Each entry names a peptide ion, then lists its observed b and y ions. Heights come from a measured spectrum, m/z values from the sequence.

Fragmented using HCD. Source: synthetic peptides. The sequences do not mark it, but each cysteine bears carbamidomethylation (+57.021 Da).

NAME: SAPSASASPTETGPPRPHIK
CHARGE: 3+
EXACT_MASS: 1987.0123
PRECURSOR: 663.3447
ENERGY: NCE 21
m/z (Th)  int  label
147.113  168  y1
159.076  1307  b2
256.129  478  b3
343.161  340  b4
414.198  926  b5
501.230  537  b6
501.796  168  y9^2
572.267  323  b7
659.299  247  b8
665.367  2031  y12^2
708.883  2926  y13^2
744.402  1825  y14^2
787.918  10000  y15^2
823.436  3227  y16^2
866.952  1661  y17^2
915.479  3230  y18^2

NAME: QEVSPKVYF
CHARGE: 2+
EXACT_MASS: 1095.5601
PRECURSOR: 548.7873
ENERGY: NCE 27
m/z (Th)  int  label
166.086  7183  y1
258.108  4045  b2
327.186  1002  y5^2
329.150  7476  y2
357.177  1437  b3
370.703  929  y6^2
384.716  103  b7^2
420.237  355  y7^2
428.218  257  y3
444.209  467  b4
466.248  1072  b8^2
556.313  1039  y4
653.366  10000  y5
669.357  371  b6
740.398  7217  y6
768.425  1194  b7
839.466  3975  y7
931.488  830  b8
968.509  664  y8

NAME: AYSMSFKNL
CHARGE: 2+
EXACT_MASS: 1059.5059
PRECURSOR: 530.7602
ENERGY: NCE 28
m/z (Th)  int  label
132.102  2529  y1
235.108  5474  b2
246.145  651  y2
322.140  2443  b3
374.240  1438  y3
521.308  2463  y4
608.340  3181  y5
739.381  2386  y6
826.413  10000  y7
929.419  1359  b8

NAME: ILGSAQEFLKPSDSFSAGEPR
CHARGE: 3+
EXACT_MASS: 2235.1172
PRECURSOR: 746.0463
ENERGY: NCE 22
m/z (Th)  int  label
175.119  130  y1
227.175  4551  b2
272.172  1049  y2
284.197  565  b3
371.229  453  b4
442.266  323  b5
458.236  773  y4
529.273  605  y5
544.311  136  b10^2
570.325  274  b6
575.262  1576  y11^2
616.305  1128  y6
639.310  1450  y12^2
693.867  186  b13^2
695.852  465  y13^2
699.367  433  b7
737.383  916  b14^2
763.373  311  y7
769.386  830  y14^2
810.917  282  b15^2
833.907  695  y15^2
846.436  386  b8
850.405  405  y8
854.433  216  b16^2
889.952  173  b17^2
897.936  873  y16^2
933.455  953  y17^2
959.520  570  b9
976.971  644  y18^2
1005.482  10000  y19^2
1062.024  1074  y20^2
1087.615  356  b10
1149.517  779  y11

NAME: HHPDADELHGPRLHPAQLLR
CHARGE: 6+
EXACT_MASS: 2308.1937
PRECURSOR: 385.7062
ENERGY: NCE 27
m/z (Th)  int  label
138.066  918  b2^2
175.119  4189  y1
201.147  454  y3^2
244.106  3071  b4^2
275.125  10000  b2
279.625  594  b5^2
288.203  7686  y2
337.138  2218  b6^2
349.221  1907  y6^2
351.490  1418  b9^3
401.287  7212  y3
401.659  1813  b7^2
454.881  949  b12^3
465.609  968  y12^3
492.576  1383  b13^3
529.346  4468  y4
538.262  6475  b14^3
558.242  489  b5
600.383  1241  y5
629.381  836  y11^2
673.269  1261  b6
802.311  1147  b7
806.890  492  b14^2

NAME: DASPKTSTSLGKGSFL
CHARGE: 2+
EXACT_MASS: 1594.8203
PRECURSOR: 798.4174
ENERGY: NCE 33
m/z (Th)  int  label
132.102  1425  y1
187.071  7700  b2
274.103  2296  b3
279.170  3774  y2
371.156  443  b4
499.251  456  b5
549.295  541  y11^2
551.319  3909  y5
587.309  1210  b12^2
600.299  2296  b6
608.340  6816  y6
613.343  2407  y12^2
615.820  2644  b13^2
659.336  3159  b14^2
661.869  10000  y13^2
687.331  737  b7
705.385  2976  y14^2
721.424  1868  y7
732.870  1091  b15^2
740.904  1412  y15^2
808.456  1353  y8
909.504  1932  y9
988.495  1656  b10
996.536  3032  y10
1045.516  1492  b11
1097.584  4792  y11
1173.611  1071  b12
1225.679  1014  y12
1322.731  1315  y13

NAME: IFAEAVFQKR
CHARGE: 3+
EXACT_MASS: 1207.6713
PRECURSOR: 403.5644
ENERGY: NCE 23
m/z (Th)  int  label
175.119  328  y1
216.140  29  y3^2
261.160  1608  b2
289.674  304  y4^2
303.214  221  y2
332.197  93  b3
339.208  307  y5^2
374.727  1582  y6^2
431.272  342  y3
439.248  1433  y7^2
461.239  21  b4
474.767  10000  y8^2
532.277  44  b5
548.301  7012  y9^2
578.341  998  y4
631.345  16  b6
677.409  403  y5
748.446  640  y6
877.489  305  y7
948.526  58  y8

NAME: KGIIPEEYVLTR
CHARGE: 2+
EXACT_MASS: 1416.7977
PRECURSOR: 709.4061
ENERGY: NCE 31
m/z (Th)  int  label
175.119  367  y1
186.124  287  b2
276.167  102  y2
299.208  1613  b3
389.251  102  y3
412.292  3892  b4
488.319  105  y4
503.764  484  y8^2
509.345  51  b5
560.306  180  y9^2
616.848  29  y10^2
638.387  70  b6
651.382  401  y5
767.430  71  b7
780.425  370  y6
909.468  284  y7
930.493  49  b8
1006.520  10000  y8
1029.562  76  b9
1119.604  1025  y9
1142.646  66  b10
1232.688  233  y10
1243.693  51  b11
1289.710  919  y11

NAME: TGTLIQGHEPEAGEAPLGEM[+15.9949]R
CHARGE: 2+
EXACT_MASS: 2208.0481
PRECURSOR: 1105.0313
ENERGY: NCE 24
m/z (Th)  int  label
175.119  811  y1
322.154  1581  y2
373.208  920  b4
718.355  3086  y6
789.392  3123  y7
798.360  1026  y15^2
808.431  3318  b8
862.389  2076  y16^2
918.931  2480  y17^2
937.474  9238  b9
975.456  2445  y9
975.473  2445  y18^2
1025.997  1219  y19^2
1046.494  2084  y10
1163.569  901  b11
1234.606  1472  b12
1272.589  10000  y12
1401.631  3074  y13
1420.670  2703  b14
1491.707  2002  b15
1538.690  1146  y14
1595.712  2292  y15
1723.770  917  y16

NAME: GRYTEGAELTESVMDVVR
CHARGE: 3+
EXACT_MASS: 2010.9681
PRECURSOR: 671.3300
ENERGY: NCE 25
m/z (Th)  int  label
175.119  1142  y1
214.130  82  b2
274.187  942  y2
310.165  123  y5^2
359.699  224  y6^2
368.175  465  b7^2
373.256  1273  y3
403.215  180  y7^2
432.696  1495  b8^2
467.737  191  y8^2
478.241  257  b4
488.283  3340  y4
489.238  1628  b9^2
518.261  840  y9^2
539.762  3848  b10^2
574.803  248  y10^2
604.283  659  b11^2
607.283  653  b5
619.323  10000  y5
647.799  1155  b12^2
664.305  490  b6
674.842  246  y12^2
697.333  225  b13^2
718.392  3894  y6
735.342  1917  b7
762.854  154  b14^2
805.424  9458  y7
820.367  260  b15^2
864.385  7710  b8
869.901  88  b16^2
919.435  80  b17^2
934.466  5449  y8
977.469  4177  b9
1035.514  4578  y9
1078.516  1215  b10
1148.598  536  y10
1207.559  618  b11
1294.591  481  b12
1393.659  196  b13

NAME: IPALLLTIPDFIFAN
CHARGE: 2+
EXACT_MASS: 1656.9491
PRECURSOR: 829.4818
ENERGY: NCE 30
m/z (Th)  int  label
133.061  1564  y1
204.098  1420  y2
282.181  2019  b3
395.265  2710  b4
508.349  5396  b5
621.433  1648  b6
722.481  5649  b7
835.565  10000  b8
1047.645  6060  b10
1194.713  5420  b11
1307.797  1454  b12